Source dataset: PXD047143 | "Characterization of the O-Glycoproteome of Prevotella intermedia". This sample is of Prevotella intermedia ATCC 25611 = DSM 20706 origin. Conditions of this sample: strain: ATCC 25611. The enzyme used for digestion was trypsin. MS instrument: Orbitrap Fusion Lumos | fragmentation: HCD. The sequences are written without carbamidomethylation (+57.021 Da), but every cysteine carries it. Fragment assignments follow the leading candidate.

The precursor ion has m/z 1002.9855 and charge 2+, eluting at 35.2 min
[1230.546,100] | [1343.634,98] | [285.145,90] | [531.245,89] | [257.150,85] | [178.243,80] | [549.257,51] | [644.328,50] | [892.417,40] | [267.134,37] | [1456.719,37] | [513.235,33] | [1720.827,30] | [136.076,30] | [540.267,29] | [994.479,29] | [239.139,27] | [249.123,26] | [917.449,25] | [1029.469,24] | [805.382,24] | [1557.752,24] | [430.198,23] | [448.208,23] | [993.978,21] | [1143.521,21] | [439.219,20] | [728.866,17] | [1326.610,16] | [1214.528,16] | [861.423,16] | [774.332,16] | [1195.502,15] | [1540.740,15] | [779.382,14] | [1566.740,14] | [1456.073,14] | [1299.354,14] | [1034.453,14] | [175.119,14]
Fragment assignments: 439.219 -> y3, 540.267 -> y4, 805.382 -> y6, 892.417 -> y7, 1029.469 -> y8, 1143.521 -> y9, 1230.546 -> y10, 1343.634 -> y11, 1456.719 -> y12, 728.866 -> y12++, 1557.752 -> y13, 779.382 -> y13++, 1720.827 -> y14, 917.449 -> y15++, 285.145 -> b2, 448.208 -> b3, 549.257 -> b4, 1566.740 -> b13, 1326.610 -> y11-NH3, 1540.740 -> y13-NH3, 267.134 -> b2-H2O, 430.198 -> b3-H2O, 531.245 -> b4-H2O, 644.328 -> b5-H2O, 257.150 -> a2, 993.978 -> precursor-H2O++, 994.479 -> precursor-NH3++, 136.076 -> imm. Y
First choice: [Acetyl]-ELYTIISNHSHQTYEK (medium, 80%)